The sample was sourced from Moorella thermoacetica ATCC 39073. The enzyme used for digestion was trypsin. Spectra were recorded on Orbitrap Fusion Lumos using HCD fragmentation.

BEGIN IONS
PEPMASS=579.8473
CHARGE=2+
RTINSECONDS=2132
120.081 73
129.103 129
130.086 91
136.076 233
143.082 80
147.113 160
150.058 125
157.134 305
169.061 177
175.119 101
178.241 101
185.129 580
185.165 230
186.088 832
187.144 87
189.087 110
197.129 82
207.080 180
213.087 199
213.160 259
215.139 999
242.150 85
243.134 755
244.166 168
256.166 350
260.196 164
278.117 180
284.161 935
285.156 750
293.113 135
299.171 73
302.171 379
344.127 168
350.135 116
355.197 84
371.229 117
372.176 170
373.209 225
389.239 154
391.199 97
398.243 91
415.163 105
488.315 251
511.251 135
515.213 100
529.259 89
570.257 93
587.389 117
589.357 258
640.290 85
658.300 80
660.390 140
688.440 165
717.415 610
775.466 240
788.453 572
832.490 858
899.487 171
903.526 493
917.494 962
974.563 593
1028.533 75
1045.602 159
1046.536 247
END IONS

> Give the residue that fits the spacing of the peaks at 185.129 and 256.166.
gap=71.037; residue=alanine (A); residue mass=71.037

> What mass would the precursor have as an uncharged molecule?
(m/z − 1.00728) × 2 = 1157.680 Da.

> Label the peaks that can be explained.
157.13  a2
175.12  y1
185.13  b2
256.17  b3
488.32  y4
587.39  y5
688.44  y6
775.47  y7
832.49  y8
903.53  y9
974.56  y10
1045.60  y11

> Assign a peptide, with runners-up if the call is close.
{"LAAAGSTVLVTR": "99%"}
Likely also present: LEEAGATVEIK [z=2] - y1 147.11, b2 243.13, y2 260.20, b3 372.18, y3 389.24, y5 589.36, y6 660.39, y7 717.42, y8 788.45, y9 917.49, y10 1046.54